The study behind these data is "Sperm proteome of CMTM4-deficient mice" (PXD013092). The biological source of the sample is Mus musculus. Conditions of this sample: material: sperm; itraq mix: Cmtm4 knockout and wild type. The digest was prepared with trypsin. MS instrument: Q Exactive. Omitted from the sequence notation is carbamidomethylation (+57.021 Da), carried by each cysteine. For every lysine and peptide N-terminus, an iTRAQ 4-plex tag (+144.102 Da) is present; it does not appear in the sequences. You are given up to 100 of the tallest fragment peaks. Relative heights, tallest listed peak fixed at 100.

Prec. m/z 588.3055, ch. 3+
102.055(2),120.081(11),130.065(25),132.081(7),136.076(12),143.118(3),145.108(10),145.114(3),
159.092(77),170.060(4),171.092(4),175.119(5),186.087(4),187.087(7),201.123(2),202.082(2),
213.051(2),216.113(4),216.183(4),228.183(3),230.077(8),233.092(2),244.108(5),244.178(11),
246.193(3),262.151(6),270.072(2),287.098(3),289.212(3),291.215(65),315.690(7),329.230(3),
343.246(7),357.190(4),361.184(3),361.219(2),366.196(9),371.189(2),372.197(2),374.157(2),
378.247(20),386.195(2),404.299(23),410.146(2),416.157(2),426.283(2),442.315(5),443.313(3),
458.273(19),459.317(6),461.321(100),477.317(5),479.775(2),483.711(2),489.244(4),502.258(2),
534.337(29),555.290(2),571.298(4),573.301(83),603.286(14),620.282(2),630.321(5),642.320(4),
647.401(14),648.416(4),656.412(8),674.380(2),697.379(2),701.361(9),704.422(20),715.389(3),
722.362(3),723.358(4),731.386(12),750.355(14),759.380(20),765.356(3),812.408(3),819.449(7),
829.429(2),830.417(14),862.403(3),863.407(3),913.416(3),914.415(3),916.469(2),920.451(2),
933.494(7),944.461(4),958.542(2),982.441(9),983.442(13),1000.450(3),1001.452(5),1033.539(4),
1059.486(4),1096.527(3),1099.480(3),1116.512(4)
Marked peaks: {"y3": 461.32, "b4": 573.30, "W immonium": 159.09, "y1": 291.22, "y2": 404.30, "b5": 759.38, "y5": 704.42, "b3": 458.27, "y4": 647.40, "b6": 830.42, "a5": 731.39, "b1": 244.18, "tag ion": 145.11, "internal-ND": 230.08, "b2": 343.25, "y4-17(2+)": 315.69, "y7": 933.49, "y6": 819.45, "internal-GW": 244.11, "b9": 1116.51, "a1": 216.18, "internal-WGL": 357.19, "b7": 944.46, "b8": 1059.49, "internal-GW-28": 216.11, "internal-AN": 186.09, "b6-18": 812.41, "b9-17": 1099.48, "internal-NDG": 287.10, "y3-18": 443.31, "internal-ND-28": 202.08, "y7-17": 916.47, "internal-DGWG": 416.16, "b4-18": 555.29}
Rank 1: VVDDWANDGWGLK - 99%
Error: +1.0 ppm; Share of listed intensity explained: 62%; Cleavages seen: 12 of 12; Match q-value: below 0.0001